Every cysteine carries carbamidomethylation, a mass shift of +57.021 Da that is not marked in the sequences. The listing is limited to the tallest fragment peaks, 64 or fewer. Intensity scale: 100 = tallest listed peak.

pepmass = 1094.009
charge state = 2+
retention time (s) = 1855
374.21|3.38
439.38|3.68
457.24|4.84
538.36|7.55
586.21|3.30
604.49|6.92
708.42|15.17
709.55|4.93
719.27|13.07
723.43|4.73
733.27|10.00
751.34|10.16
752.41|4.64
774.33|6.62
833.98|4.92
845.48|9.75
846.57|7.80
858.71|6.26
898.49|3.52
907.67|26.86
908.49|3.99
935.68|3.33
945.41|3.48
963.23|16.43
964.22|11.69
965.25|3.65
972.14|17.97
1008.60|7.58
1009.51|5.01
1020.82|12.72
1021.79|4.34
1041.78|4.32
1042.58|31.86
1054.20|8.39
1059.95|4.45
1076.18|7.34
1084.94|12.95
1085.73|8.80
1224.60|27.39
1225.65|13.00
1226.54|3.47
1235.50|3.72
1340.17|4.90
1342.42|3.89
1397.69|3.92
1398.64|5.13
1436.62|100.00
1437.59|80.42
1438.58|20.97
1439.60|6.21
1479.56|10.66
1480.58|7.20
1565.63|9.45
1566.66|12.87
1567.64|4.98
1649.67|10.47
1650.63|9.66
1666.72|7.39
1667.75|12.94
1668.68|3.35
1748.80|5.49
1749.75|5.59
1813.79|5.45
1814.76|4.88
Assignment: FPEFTEPDESYHGIVYTR (prob. 0.99)
Monoisotopic mass: 2185.9956 Da; Neutral mass: 2186.003 Da; Order taken from the database: P7-D8, E9-S10, G13-I14, Y16-R18
Marked peaks: {"y3": 439.38, "y4": 538.36, "y6": 708.42, "y7": 845.48, "y8": 1008.60, "y10": 1224.60, "y12": 1436.62, "y12++": 719.27, "y13": 1565.63, "y14": 1666.72, "y14++": 833.98, "y15": 1813.79, "y15++": 907.67, "y16++": 972.14, "y17++": 1020.82, "b3": 374.21, "b6": 751.34, "b8": 963.23, "b11": 1342.42, "b12": 1479.56, "b14": 1649.67, "b15": 1748.80, "y13-H2O++": 774.33, "y15-H2O++": 898.49, "b6-H2O": 733.27, "b8-H2O": 945.41, "a6": 723.43, "prec-H2O++": 1084.94, "y6 iso1": 709.55, "b6 iso1": 752.41, "b8 iso1": 964.22, "y8 iso1": 1009.51, "y10 iso1": 1225.65, "y12 iso1": 1437.59, "b12 iso1": 1480.58, "b14 iso1": 1650.63, "b15 iso1": 1749.75, "y15 iso1": 1814.76}

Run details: The sample was taken from Eubacterium limosum. Experimental condition: strain: ATCC 8486; genome: CP019962.1; material: cells; treatment: gamma-butyrobetaine as growth substrate; dose: 50 mM; medium: defined anaerobic low salt medium. The protease used was trypsin. The mass spectrometer was Orbitrap Fusion. Low-resolution MS/MS; allow 0.5 m/z on fragment masses.